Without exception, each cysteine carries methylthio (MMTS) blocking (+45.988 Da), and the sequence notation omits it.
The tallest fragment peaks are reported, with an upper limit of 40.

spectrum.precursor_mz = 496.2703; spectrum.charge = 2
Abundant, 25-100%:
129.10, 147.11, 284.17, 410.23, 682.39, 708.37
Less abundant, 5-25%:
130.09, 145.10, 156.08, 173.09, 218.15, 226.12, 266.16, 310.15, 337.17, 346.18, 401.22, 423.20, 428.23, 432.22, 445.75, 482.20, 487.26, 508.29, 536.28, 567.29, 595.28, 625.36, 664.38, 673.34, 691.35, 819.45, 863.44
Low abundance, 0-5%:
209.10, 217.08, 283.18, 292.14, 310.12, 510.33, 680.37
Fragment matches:
- 147.11: y1 +K
- 284.17: y2 +H
- 510.33: y4 +II
- 625.36: y5 +D
- 682.39: y6 +G
- 819.45: y7 +H
- 410.23: y7^2+
- 445.75: y8^2+ +A
- 173.09: b2 +TA
- 310.15: b3 +H
- 482.20: b5 +GD
- 595.28: b6 +I
- 708.37: b7 +I
- 129.10: y1-H2O
- 130.09: y1-NH3
- 266.16: y2-H2O
- 664.38: y6-H2O
- 401.22: y7-H2O^2+
- 292.14: b3-H2O
- 145.10: a2
- 567.29: a6
- 680.37: a7
- 487.26: p-H2O^2+
- 209.10: int. AH
- 310.12: int. HGD
- 423.20: int. HGDI
Proposed sequence: TAHGDIIHK 0.99
Modifications: none | Molecular formula: C43H70N14O13 | Monoisotopic mass: 990.5247 Da | Mass error: +1.4 ppm | Backbone bonds with an ion: 8 of 8 | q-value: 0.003

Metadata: Protease used: trypsin. Fragmentation method: HCD.